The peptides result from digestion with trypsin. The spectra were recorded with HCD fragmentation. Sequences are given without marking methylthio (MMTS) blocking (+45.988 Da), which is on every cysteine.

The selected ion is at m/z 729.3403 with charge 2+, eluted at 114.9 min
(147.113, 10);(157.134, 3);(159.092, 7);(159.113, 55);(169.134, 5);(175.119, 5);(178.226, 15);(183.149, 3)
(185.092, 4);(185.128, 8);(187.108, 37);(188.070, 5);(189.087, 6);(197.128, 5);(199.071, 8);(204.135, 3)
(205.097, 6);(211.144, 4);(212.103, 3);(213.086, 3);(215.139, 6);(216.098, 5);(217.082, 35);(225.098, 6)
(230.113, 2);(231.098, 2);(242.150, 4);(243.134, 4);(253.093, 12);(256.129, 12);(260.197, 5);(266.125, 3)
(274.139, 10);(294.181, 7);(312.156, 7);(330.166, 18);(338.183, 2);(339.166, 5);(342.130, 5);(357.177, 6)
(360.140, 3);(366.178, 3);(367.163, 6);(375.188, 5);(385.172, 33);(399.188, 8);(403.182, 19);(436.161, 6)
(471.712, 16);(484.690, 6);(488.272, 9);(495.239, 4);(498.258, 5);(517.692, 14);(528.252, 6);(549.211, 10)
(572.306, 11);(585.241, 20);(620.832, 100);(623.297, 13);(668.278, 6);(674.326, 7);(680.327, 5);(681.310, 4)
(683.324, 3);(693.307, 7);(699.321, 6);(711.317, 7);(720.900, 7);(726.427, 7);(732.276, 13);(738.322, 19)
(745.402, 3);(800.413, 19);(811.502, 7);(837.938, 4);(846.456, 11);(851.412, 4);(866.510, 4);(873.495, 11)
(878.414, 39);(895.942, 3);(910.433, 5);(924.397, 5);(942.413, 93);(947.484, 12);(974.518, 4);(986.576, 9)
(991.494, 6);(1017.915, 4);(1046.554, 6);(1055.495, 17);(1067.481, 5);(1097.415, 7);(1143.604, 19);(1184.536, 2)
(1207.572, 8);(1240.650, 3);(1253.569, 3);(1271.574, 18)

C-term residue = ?
Tryptophan, i.e. W.

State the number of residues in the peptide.
Its length is 12 residues.

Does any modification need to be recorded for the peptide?
Yes. Modification(s): oxidation on M8.

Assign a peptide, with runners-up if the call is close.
{"SVSELPIM(+15.99)HQDW": "confident"}

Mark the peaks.
205.10  y1
585.24  y4
732.28  y5
942.41  y7
471.71  y7²⁺
1055.50  y8
528.25  y8²⁺
1184.54  y9
1271.57  y10
187.11  b2
274.14  b3
403.18  b4
668.28  y5-CH4SO
878.41  y7-CH4SO
924.40  y7-H2O
991.49  y8-CH4SO
1207.57  y10-CH4SO
256.13  b3-H2O
385.17  b4-H2O
498.26  b5-H2O
159.11  a2
375.19  a4
312.16  internal SEL-H2O
330.17  internal SEL
495.24  internal PIM(+15.99)H
623.30  internal PIM(+15.99)HQ
738.32  internal PIM(+15.99)HQD
159.09  immonium W

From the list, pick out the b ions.
b2, b3 and b4.

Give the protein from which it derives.
Ig gamma-1 chain C region, membrane-bound form (Ighg1, P01869), residues 179 to 190 (other genes whose proteins hold it: 4).

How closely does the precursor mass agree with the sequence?
Calculated m/z: 729.3401; error: +0.3 ppm.